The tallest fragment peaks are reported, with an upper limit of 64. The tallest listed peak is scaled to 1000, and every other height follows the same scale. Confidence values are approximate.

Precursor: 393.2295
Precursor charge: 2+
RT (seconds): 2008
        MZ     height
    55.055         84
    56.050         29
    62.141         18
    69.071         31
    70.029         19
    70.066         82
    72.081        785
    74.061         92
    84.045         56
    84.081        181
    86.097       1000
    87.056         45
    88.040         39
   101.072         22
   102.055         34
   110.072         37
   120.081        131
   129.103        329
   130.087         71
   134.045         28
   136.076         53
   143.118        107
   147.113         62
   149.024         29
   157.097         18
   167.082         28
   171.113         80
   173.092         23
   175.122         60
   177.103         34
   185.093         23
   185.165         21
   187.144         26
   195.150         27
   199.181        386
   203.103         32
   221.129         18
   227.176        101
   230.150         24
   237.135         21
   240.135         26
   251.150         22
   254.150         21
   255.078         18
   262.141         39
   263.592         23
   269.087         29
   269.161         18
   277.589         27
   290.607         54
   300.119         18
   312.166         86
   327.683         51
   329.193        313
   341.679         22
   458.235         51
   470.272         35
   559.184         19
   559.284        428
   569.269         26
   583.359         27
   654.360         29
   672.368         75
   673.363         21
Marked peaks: -
Best hit: no confident match
Precursor neutral mass: 784.444 Da

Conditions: The sample under study is from Segatella baroniae B14. Prevotella bryantii B14 was grown anaerobically with or without monensin (ethanol vehicle control) and sampled over 72 h for label-free proteomics. The design compares monensin-treated and control cultures across time points, with triplicate cultures. The sample: strain: B14; material: cells; medium: M2-B. The protease here was trypsin. MS2 spectra: HCD, acquired on Q Exactive HF.